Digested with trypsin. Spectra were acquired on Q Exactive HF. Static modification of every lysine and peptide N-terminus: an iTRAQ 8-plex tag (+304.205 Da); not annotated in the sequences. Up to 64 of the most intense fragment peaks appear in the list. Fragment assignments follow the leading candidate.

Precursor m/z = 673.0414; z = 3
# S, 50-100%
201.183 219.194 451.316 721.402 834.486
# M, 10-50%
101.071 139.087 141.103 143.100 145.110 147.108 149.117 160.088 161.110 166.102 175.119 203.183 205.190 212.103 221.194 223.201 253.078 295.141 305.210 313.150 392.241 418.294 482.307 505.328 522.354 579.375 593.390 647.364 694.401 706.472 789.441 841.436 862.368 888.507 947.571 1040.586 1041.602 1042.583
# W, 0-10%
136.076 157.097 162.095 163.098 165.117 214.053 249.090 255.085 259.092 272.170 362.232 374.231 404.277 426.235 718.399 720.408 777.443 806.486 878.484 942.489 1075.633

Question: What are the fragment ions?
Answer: 451.316 is y1+ +K, 522.354 is y2+ +A, 579.375 is y3+ +G, 694.401 is y4+ +N[+0.9840], 841.436 is y5+ +M[+15.9949], 942.489 is y6+ +T, 392.241 is b1+ +S, 505.328 is b2+ +L, 721.402 is b4+ +TD, 834.486 is b5+ +L, 947.571 is b6+ +I, 1075.633 is b7+ +Q, 777.443 is y5-CH4SO+, 878.484 is y6-CH4SO+, 806.486 is a5+, 101.071 is imm. Q, 305.210 is tag ion

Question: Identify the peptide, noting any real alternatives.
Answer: SLTDLIQTM[+15.9949]N[+0.9840]GAK - very high, 99%

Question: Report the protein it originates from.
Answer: Triosephosphate isomerase (A0A3Q1F0Y5), residues 19 to 31.

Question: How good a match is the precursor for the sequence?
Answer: We calculate m/z 673.0414, so the error is +0.1 ppm.